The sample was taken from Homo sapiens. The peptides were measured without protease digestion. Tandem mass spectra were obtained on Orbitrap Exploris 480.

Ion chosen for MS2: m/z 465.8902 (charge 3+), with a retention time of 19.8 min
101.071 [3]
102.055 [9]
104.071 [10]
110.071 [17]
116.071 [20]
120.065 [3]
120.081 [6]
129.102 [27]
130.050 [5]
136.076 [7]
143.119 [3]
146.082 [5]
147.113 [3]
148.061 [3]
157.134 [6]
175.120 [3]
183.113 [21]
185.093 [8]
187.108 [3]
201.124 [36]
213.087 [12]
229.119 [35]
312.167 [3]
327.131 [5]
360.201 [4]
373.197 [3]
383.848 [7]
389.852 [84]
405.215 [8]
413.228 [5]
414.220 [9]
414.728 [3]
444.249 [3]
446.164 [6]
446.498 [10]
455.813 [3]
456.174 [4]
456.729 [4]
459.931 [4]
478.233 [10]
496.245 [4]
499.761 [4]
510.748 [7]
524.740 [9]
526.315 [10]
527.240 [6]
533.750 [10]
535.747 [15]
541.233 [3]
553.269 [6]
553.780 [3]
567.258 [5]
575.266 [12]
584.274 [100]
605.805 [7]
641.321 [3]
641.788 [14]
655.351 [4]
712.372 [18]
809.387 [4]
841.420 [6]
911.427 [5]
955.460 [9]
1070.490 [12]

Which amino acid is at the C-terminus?
Threonine, i.e. T.

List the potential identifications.
LDPDNEGELRHT (almost certain)

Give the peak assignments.
102.055 is y1-H2O | 110.071 is immonium H | 120.065 is y1 | 185.093 is int DP-CO | 201.124 is a2 | 213.087 is int DP | 229.119 is b2 | 327.131 is int PDN | 389.852 is y10^3 | 413.228 is y3 | 456.174 is int PDNE | 478.233 is y8^2 | 526.315 is y4 | 527.240 is y9-NH3^2 | 535.747 is y9^2 | 575.266 is y10-H2O^2 | 584.274 is y10^2 | 641.788 is y11^2 | 655.351 is y5 | 712.372 is y6 | 841.420 is y7 | 955.460 is y8 | 1070.490 is y9